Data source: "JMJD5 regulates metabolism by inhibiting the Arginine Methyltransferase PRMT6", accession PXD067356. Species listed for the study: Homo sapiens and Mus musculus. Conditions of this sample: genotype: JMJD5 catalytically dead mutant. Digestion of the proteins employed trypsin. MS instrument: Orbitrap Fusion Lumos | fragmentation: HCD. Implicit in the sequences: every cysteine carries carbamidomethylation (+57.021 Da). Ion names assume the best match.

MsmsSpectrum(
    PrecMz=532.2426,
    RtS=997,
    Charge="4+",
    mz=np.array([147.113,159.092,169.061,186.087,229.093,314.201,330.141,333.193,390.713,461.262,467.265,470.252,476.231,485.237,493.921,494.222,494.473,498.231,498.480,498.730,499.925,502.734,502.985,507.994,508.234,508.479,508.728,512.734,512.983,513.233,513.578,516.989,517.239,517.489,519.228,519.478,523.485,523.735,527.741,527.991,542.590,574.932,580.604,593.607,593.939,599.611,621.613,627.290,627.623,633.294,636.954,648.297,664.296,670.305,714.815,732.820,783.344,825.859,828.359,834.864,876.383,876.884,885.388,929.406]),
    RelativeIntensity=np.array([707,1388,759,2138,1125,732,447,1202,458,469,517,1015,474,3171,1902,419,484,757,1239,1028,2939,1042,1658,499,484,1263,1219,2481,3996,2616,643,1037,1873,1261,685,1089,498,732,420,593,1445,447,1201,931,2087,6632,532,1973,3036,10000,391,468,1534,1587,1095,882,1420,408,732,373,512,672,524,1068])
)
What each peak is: {"y1": 147.11, "y2": 333.19, "y3": 470.25, "y8++": 485.24, "y12++": 648.30, "y14+++": 513.58, "y15+++": 542.59, "y16+++": 580.60, "y17+++": 599.61, "y18+++": 633.29, "b2": 229.09, "b3": 330.14, "y8-H2O++": 476.23, "b11-H2O++": 512.73, "p-H2O++++": 527.74, "p-NH3++++": 527.99, "imm(W)": 159.09, "b11-H2O++ iso1": 513.23}
Peptide call: (+43.01)-GQTGNSSRGPGDGGNRDHWK, probability 0.55
Observed mass: 2124.941 Da